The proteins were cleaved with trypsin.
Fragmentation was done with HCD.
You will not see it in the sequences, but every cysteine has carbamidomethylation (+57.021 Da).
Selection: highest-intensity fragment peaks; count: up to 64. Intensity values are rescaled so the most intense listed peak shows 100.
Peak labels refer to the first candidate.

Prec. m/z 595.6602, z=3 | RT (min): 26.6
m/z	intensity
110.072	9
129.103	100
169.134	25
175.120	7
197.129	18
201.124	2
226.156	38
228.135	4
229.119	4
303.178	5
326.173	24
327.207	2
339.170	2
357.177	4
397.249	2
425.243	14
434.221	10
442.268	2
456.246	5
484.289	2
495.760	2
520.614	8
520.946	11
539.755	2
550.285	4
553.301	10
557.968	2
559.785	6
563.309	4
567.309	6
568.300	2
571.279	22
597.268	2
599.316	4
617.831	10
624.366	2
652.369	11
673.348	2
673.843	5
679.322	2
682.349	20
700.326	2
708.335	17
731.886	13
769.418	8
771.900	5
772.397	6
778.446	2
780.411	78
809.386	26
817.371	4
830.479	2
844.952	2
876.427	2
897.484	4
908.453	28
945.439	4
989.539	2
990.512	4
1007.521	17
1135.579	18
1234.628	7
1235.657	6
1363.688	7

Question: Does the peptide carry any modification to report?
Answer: No, none.

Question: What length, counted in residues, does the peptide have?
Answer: 15 residues.

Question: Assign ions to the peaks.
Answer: y1 +R = 175.120, y2 +Q = 303.178, y3 +M = 434.221, y4 +H = 571.279, y5 +H = 708.335, y6 +T = 809.386, y7 +V = 908.453, y8 +V = 1007.521, y9 +Q = 1135.579, y9^2 = 568.300, y10^2 +V = 617.831, y11 +E = 1363.688, y11^2 = 682.349, y12^2 +V = 731.886, y13^2 +P = 780.411, y13^3 = 520.614, y14^3 +K = 563.309, b2 +PK = 226.156, b7 = 778.446, y9-NH3^2 = 559.785, y11-H2O^2 = 673.348, y11-NH3^2 = 673.843, y13-NH3^2 = 771.900, int(PV-CO) = 169.134, int(PV) = 197.129, int(VT) = 201.124, int(VQ) = 228.135, int(VE) = 229.119, int(PVE) = 326.173, int(EVQ) = 357.177, int(PVEV) = 425.243, int(VEVQ) = 456.246, int(PVEVQ) = 553.301, int(PVEVQV) = 652.369, imm H = 110.072, y13^3+i = 520.946, y13-NH3^2+i = 772.397

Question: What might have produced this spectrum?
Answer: {"PKPVEVQVVTHHMQR": 0.99}